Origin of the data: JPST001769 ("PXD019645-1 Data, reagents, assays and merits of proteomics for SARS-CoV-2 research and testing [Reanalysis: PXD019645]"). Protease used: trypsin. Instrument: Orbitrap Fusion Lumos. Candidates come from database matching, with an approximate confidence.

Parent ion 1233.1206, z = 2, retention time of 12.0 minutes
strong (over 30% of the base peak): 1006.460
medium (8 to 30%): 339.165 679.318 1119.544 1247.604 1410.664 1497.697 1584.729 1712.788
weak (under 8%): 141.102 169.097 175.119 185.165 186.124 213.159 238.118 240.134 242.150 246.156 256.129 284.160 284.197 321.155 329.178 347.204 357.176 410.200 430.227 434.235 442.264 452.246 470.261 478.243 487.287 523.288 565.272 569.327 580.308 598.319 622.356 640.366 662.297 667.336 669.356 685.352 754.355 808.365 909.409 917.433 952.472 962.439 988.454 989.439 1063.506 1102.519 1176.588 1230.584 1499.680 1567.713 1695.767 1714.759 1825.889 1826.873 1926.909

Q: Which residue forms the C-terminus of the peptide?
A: Arginine (R).

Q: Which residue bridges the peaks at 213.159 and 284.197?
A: The observed gap, 71.038, agrees with the residue mass of alanine (A), 71.037.

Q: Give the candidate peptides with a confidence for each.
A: VLAPASTLQSSYQIPTENSMTAR - confident, 99%

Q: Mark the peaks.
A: {"y9": 1006.460, "y14": 1584.729, "y10": 1119.544, "y11": 1247.604, "y13": 1497.697, "y12": 1410.664, "y6": 679.318, "y15": 1712.788, "int PASTLQ": 598.319, "y9-17": 989.439, "int PAS": 256.129, "b2": 213.159, "int AP": 169.097, "int PAST": 357.176, "y1": 175.119, "y15-17": 1695.767, "int PASTL": 470.261, "a2": 185.165, "y11-17": 1230.584, "y5": 565.272, "int PAS-18": 238.118, "y7": 808.365, "y8": 909.409, "int AP-28": 141.102, "int APA": 240.134, "b3": 284.197, "y9-18": 988.454, "y3": 347.204, "b7-18": 622.356, "y6-17": 662.297, "y17": 1926.909, "y4": 478.243, "y2": 246.156, "y14-17": 1567.713, "b7": 640.366, "int STLQ": 430.227, "int LQ": 242.150, "y10-17": 1102.519}

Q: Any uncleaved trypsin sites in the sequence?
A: Missed cleavages: none.

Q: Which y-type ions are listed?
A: y1, y2, y3, y4, y5, y6, y7, y8, y9, y10, y11, y12, y13, y14, y15 and y17.

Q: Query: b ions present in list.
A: b2, b3 and b7.

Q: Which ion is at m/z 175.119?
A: The ion y1 gives the peak at m/z 175.119; it corresponds to the last residue (R), charge 1+.